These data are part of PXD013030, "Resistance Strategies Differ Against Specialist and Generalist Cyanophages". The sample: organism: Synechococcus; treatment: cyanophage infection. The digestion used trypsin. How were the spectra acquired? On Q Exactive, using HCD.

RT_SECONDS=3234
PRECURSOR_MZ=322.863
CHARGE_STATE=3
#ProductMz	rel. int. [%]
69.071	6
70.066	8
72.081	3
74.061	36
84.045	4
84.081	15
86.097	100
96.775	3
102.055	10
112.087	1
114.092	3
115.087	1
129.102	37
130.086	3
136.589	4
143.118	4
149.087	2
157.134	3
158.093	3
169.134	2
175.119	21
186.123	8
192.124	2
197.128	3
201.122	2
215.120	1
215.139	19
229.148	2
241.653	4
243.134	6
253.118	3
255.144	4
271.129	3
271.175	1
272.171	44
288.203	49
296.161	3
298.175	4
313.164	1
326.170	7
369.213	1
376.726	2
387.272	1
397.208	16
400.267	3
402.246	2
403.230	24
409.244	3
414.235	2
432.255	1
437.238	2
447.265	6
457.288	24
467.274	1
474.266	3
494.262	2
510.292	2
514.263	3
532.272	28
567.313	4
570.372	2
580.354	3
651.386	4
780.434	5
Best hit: SQVGLLPPR
Assignment confidence: fair, 75%
Could also be: other (speculative, 25%)
Peak identities:
70.066: imm P
72.081: imm V
84.045: imm Q-NH3
86.097: imm L/I
112.087: imm R-NH3
136.589: y2(2+)
158.093: y1-NH3
175.119: y1
255.144: y2-NH3
272.171: y2